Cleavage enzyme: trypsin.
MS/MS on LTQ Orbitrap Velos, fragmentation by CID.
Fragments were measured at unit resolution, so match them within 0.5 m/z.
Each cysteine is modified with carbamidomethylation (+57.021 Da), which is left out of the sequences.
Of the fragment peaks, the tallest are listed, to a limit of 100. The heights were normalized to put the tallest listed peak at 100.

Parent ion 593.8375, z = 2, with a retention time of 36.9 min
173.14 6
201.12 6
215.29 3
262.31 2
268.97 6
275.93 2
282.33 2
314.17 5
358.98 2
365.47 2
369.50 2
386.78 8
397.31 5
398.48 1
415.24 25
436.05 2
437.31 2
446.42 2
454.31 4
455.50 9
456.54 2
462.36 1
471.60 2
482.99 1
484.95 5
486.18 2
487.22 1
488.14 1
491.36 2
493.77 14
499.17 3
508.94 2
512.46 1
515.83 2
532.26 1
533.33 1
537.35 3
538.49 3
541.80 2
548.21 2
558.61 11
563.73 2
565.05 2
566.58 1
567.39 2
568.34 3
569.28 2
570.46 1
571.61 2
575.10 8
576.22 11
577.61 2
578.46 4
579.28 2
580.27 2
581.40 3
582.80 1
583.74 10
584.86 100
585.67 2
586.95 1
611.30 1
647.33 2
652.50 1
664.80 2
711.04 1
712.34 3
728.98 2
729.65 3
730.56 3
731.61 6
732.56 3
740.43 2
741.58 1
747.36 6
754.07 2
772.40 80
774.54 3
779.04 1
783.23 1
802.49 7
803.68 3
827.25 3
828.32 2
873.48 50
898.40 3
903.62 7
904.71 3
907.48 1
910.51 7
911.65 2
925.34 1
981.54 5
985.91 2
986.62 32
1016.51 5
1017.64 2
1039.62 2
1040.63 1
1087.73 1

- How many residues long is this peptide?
  11 amino acid residues.

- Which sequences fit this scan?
  1. SLLTPVNSLDK (0.99)

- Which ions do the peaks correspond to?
  173.14 a2, 201.12 b2, 314.17 b3, 386.78 y7²⁺, 397.31 b4-H2O, 398.48 b4-H2O isotope, 415.24 b4, 437.31 y8²⁺, 493.77 y9²⁺, 576.22 y5, 584.86 parent-H2O²⁺, 772.40 y7, 873.48 y8, 986.62 y9

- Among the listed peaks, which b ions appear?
  b2, b3 and b4.

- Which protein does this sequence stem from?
  3-hydroxyacyl-CoA dehydrogenase NAD binding domain-containing protein (BN1708_009621, A0A0G4KJ02), residues 192 to 202; it is shared, with other genes numbering 2.